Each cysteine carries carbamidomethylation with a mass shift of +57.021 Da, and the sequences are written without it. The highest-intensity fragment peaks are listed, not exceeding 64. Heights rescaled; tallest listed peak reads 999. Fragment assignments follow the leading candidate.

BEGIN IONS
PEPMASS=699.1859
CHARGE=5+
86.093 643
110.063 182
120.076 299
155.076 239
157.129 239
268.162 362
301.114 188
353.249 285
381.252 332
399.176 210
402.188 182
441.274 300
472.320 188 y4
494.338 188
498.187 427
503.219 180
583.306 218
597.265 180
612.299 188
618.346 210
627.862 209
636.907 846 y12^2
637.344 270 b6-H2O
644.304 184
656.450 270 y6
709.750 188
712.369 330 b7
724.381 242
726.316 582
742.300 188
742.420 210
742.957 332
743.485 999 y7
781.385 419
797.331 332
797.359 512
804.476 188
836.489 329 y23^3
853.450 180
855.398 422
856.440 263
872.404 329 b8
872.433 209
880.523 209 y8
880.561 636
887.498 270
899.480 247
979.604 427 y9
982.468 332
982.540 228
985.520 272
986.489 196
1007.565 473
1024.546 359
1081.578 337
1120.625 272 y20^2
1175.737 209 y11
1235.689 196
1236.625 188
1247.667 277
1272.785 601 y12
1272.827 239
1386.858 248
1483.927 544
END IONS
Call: AIVQDQGCLPGLILFMDHPNPPVVHSALLALR
Conf.: 90%
Chemical formula: C158H255N43O42S2 | Calculated monoisotopic mass: 3490.8581 Da | Intensity explained: 26% | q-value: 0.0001 | Measured neutral mass: 3490.893 Da

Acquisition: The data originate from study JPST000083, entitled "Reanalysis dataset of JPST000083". Sample from Homo sapiens. Deep proteome profiling of a human induced pluripotent stem cell line by single-shot LC-MS/MS on a two-meter monolithic silica C18 capillary column without prefractionation. there are no experimental groups. The sample: strain: 414C2 induced pluripotent stem cell line; material: cells. The protease here was trypsin. Instrument: TripleTOF 5600.